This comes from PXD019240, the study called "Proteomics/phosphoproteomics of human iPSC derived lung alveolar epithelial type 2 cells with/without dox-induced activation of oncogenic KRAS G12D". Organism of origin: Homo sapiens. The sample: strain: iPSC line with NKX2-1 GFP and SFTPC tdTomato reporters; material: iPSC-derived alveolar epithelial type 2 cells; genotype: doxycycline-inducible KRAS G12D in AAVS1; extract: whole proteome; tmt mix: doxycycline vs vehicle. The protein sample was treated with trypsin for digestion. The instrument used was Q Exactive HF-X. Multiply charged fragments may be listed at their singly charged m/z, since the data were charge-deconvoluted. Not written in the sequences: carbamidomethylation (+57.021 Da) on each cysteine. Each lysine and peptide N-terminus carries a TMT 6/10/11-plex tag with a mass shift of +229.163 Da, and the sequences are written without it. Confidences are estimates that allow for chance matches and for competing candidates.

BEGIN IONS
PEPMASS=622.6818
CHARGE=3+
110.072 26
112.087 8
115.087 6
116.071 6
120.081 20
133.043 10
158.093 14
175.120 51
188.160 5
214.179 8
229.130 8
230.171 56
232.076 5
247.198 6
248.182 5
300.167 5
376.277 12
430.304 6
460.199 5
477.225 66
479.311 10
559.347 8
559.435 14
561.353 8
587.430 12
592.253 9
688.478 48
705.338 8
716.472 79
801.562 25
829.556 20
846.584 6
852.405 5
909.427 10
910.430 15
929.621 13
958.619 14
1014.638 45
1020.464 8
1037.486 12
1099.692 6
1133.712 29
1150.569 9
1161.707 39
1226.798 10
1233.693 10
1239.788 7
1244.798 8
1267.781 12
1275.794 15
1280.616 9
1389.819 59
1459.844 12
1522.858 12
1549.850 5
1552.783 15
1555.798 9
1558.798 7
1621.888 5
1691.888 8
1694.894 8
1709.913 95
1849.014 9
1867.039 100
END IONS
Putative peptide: KEIQGFLDCAAR
Confidence: 99%
Modified residues: only the fixed ones
Chemical formula: C76[13C]8H138N20[15N]2O23S
Theoretical neutral mass: 1865.0235 Da
Mass error: +0.0 ppm
Share of listed intensity explained: 58%
Bonds covered: 10 of 11
Protein's organism: Homo sapiens
Residues the ladder does not order: none
Peak identities: immonium R-NH3 = 112.087 | immonium F = 120.081 | immonium C(cam) = 133.043 | y1-NH3 = 158.093 | y1 = 175.120 | y2-NH3 = 229.130 | tag ion = 230.171 | internal-CA = 232.076 | y3-NH3 = 300.167 | y4-NH3 = 460.199 | y4 = 477.225 | b4²⁺ = 479.311 | a1 = 559.435 | b1 = 587.430 | y5 = 592.253 | a2 = 688.478 | y6 = 705.338 | b2 = 716.472 | a3 = 801.562 | b3 = 829.556 | y7 = 852.405 | y8 = 909.427 | b5 = 1014.638 | y9-NH3 = 1020.464 | y9 = 1037.486 | a6 = 1133.712 | y10 = 1150.569 | b6 = 1161.707 | b8 = 1389.819 | b9 = 1549.850